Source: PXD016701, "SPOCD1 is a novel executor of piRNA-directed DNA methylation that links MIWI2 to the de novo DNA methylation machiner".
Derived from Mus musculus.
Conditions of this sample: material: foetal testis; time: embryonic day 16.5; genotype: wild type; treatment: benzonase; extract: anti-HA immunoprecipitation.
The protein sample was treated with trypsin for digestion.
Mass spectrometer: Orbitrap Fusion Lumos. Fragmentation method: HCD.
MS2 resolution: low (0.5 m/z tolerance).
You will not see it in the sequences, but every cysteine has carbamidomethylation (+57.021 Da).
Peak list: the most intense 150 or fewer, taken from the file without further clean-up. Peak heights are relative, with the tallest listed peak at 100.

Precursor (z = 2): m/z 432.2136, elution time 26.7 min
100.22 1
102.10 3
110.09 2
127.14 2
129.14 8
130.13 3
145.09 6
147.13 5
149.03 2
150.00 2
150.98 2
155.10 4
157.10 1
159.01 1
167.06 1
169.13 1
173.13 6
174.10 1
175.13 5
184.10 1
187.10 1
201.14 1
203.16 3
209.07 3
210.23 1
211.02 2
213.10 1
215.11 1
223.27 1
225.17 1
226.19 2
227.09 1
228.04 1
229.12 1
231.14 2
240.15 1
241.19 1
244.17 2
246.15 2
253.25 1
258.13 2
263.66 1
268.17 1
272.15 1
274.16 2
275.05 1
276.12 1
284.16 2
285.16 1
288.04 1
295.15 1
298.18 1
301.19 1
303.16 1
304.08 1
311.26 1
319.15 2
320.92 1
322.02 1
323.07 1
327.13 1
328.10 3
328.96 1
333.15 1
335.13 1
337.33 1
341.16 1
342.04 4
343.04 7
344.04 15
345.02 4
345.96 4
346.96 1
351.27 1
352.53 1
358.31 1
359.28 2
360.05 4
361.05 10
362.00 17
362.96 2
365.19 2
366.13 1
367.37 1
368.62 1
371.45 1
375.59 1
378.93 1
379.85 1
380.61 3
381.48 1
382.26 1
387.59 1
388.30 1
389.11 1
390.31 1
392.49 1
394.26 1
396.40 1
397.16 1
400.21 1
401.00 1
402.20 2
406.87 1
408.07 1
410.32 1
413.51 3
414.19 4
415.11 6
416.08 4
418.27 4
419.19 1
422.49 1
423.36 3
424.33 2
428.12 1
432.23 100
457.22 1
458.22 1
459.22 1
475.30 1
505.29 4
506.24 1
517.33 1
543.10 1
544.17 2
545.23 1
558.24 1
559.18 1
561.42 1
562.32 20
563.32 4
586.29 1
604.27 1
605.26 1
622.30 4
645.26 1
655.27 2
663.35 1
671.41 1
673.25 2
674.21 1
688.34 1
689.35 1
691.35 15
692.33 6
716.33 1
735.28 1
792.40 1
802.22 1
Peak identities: [(175.13, "y1"), (361.05, "y3"), (418.27, "y4"), (505.29, "y5"), (562.32, "y6"), (691.35, "y7"), (792.40, "y8"), (173.13, "b2"), (359.28, "b4"), (400.21, "y4-H2O"), (155.10, "b2-H2O"), (284.16, "b3-H2O"), (341.16, "b4-H2O"), (145.09, "a2"), (423.36, "prec-H2O^2"), (419.19, "y4 iso1"), (506.24, "y5 iso1"), (563.32, "y6 iso1"), (692.33, "y7 iso1")]
Sequence: ATEGSGSVR
Confidence: almost certain, 99%
Modified residues: none
Formula: C33H58N12O15
Matched intensity: 23%
Bond coverage: 7 of 8
Organism: Mus musculus
Order not fixed by the main ion series: S7-V8